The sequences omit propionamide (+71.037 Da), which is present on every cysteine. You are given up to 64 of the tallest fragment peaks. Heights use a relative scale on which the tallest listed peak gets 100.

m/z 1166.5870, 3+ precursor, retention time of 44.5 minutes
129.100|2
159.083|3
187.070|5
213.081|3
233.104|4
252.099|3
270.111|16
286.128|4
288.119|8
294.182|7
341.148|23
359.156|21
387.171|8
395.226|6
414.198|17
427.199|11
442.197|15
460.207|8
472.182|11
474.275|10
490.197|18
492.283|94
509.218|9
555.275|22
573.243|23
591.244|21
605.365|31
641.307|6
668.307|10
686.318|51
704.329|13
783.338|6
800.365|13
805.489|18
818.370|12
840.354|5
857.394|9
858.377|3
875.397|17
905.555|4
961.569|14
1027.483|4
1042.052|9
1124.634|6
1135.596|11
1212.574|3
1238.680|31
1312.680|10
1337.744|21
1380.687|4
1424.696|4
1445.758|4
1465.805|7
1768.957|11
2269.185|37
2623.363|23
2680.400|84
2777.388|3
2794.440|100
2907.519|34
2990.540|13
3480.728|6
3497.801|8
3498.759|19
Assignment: GETAMTINGPWAWSNIDTSKVNYGVTVLPTFK, 99%
Modified residues: none
Theoretical neutral mass: 3496.7337 Da
Error: +1.6 ppm
Share of listed intensity explained: 77%
Bonds covered: 20 of 31
Protein: Maltose/maltodextrin-binding periplasmic protein (malE, P0AEX9)
Protein's organism: Escherichia coli
Precursor neutral mass: 3496.739 Da
Marked peaks: 294.182: y2, 395.226: y3, 492.283: y4, 605.365: y5, 805.489: y7, 961.569: y9, 1124.634: y10, 1238.680: y11, 1337.744: y12, 1768.957: y16, 1042.052: y19(2+), 2269.185: y20, 2623.363: y23, 2680.400: y24, 2794.440: y25, 2907.519: y26, 187.070: b2, 288.119: b3, 359.156: b4, 490.197: b5, 591.244: b6, 704.329: b7, 818.370: b8, 875.397: b9, 474.275: y4-H2O, 2777.388: y25-NH3, 1445.758: y26-NH3(2+), 2990.540: y27-H2O, 270.111: b3-H2O, 341.148: b4-H2O, 472.182: b5-H2O, 686.318: b7-H2O, 800.365: b8-H2O, 857.394: b9-H2O, 858.377: b9-NH3

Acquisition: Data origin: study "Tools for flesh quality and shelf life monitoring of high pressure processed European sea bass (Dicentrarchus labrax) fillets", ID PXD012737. The sample under study is from Dicentrarchus labrax. Conditions of this sample: run type: pooled QC. enzyme=trypsin. The peptides were measured on TripleTOF 5600.